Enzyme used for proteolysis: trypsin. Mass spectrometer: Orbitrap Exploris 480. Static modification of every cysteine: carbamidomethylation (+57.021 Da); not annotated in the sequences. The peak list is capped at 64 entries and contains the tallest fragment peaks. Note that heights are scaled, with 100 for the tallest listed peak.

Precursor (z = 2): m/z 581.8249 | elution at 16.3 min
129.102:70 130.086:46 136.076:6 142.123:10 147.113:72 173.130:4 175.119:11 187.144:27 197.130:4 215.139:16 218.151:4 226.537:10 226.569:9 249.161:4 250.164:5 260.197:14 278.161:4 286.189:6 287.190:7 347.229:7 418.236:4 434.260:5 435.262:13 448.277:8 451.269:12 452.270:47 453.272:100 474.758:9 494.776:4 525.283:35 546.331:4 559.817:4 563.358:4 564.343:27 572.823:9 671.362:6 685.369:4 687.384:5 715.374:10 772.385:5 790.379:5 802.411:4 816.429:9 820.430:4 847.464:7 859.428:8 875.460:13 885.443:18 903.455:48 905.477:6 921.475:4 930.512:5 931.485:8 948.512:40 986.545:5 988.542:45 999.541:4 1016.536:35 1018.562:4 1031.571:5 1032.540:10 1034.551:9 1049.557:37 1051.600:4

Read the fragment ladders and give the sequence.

The precursor has m/z 581.8249 and charge 2+, which gives a neutral mass of 1161.635 Da.

y ions: C-terminus first, starting mass water plus a proton (19.018):
y1 147.113: +128.095 = K
y2 260.197: +113.084 = L/I
y3 347.229: +87.032 = S
y4 448.277: +101.048 = T
y(n) 847.464: +399.187 = a gap (residues unknown)
y(n) 948.512: +101.048 = T
y(n) 1049.557: +101.045 = T
Delta (MH+ - last y): 113.09 = L/I

b ladder as read from the N-terminus, with a proton (1.007) as the base:
b2 215.139: +214.132 = maybe L/I + T; order not shown
b(n) 715.374: +500.235 = a gap (residues unknown)
b(n) 816.429: +101.055 = T
b(n) 903.455: +87.026 = S
b(n) 1016.536: +113.081 = L/I
(MH+ - H2O) less the final b ion: 128.10 = K

The steps fix LTT[gap 399.187]TSLK, where a mass stands for residues that they leave open. I and L are not distinguished.

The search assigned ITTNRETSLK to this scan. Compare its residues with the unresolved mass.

The gap of 399.187 is NRE, calculated 399.187.
Calculated mass 1161.635 Da; observed 1161.635 Da.

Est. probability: 0.99
Peak assignments: y1 (147.113), y2 (260.197), y3 (347.229), y4 (448.277), y7 (847.464), y8 (948.512), y8^2 (474.758), y9 (1049.557), y9^2 (525.283), b2 (215.139), b6 (715.374), b7 (816.429), b8 (903.455), b9 (1016.536), y1-H2O (129.102), y1-NH3 (130.086), y8-NH3 (931.485), y9-NH3 (1032.540), b2-H2O (197.130), b8-H2O (885.443), a2 (187.144), a8 (875.460), a9 (988.542), p-H2O^2 (572.823)